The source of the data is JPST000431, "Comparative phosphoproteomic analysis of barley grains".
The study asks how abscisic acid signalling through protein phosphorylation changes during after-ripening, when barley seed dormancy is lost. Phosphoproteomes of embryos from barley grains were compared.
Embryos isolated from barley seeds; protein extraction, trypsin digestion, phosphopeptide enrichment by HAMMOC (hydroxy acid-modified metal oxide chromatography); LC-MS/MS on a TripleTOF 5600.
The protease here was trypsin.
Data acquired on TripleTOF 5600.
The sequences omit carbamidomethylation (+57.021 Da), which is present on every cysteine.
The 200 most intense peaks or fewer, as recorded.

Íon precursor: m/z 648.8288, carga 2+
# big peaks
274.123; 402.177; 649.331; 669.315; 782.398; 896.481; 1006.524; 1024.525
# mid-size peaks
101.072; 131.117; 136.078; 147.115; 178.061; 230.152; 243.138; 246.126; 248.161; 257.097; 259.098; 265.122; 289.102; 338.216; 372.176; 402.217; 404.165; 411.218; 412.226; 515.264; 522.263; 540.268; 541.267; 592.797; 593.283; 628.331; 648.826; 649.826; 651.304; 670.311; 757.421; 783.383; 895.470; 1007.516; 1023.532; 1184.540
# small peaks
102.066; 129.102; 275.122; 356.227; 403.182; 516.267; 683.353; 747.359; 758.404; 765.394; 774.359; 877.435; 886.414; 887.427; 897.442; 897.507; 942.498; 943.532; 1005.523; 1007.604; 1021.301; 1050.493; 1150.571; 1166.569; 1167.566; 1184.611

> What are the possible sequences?
LCQLLEEYTK [99%]

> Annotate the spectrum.
1006.524 y8-NH3, 274.123 b2, 782.398 y6, 669.315 y5, 402.177 b3, 895.470 y7, 1023.532 y8, 411.218 y3, 515.264 b4, 540.268 y4, 248.161 y2, 651.304 y5-H2O, 246.126 a2, 147.115 y1, 522.263 y4-H2O, 136.078 imm Y, 101.072 imm Q, 372.176 internal LEE, 230.152 y2-H2O, 403.182 b3 isotope, 129.102 y1-H2O, 1005.523 y8-H2O, 516.267 b4 isotope, 1150.571 b9

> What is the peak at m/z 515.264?
The signal at m/z 515.264 corresponds to b4, namely the first 4 residues (LCQL), charge 1+.

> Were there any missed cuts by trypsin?
The peptide contains none.

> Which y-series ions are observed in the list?
y1, y2, y3, y4, y5, y6, y7 and y8.